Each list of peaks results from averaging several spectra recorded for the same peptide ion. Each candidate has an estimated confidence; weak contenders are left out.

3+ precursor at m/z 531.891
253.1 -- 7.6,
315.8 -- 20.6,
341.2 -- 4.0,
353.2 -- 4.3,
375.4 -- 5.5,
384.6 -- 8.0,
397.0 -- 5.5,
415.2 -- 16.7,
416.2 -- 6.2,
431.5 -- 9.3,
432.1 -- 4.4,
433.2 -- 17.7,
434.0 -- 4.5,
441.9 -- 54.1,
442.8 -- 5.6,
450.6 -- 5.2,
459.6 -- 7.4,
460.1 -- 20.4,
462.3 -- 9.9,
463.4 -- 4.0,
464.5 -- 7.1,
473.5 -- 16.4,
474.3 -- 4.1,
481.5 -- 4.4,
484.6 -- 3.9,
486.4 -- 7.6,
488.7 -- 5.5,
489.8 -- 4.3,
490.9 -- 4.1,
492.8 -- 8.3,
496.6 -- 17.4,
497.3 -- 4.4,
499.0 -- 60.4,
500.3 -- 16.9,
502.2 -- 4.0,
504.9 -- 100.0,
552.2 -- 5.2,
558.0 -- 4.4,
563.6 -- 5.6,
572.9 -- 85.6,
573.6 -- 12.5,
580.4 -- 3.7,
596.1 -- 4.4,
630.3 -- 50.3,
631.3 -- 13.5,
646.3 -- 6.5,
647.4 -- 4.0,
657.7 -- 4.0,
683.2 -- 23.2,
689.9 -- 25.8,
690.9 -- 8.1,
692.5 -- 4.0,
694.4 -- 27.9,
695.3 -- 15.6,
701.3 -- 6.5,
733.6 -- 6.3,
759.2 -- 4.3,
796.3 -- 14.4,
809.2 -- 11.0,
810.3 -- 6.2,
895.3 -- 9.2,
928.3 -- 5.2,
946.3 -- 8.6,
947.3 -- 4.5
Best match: QSSM(+15.99)FDDHPASAER
ID confidence: 0.99
PTMs: oxidation on M4
Formula: C64H96N20O26S
Matched intensity: 46%
Bonds covered: 7 of 13
From protein: Metalloprotease LoiP (loiP, P25894)
Residues: 225-238
Species: Escherichia coli
Residues the ladder does not order: Q1-S2, D7-H8, P9-A10, S11-R14
Peak assignments:
462.3: y4+
630.3: y6+
315.8: y6++
441.9: y8++
499.0: y9++
572.9: y10++
431.5: y11+++
689.9: y12++
694.4: b6-H2O+
809.2: b7-H2O+
946.3: b8-H2O+
463.4: y4+ M+1
631.3: y6+ M+1
695.3: b6-H2O+ M+1
947.3: b8-H2O+ M+1

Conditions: This sample is of Escherichia coli origin. Fragmentation: CID. Fragments were measured at unit resolution, so match them within 0.5 m/z.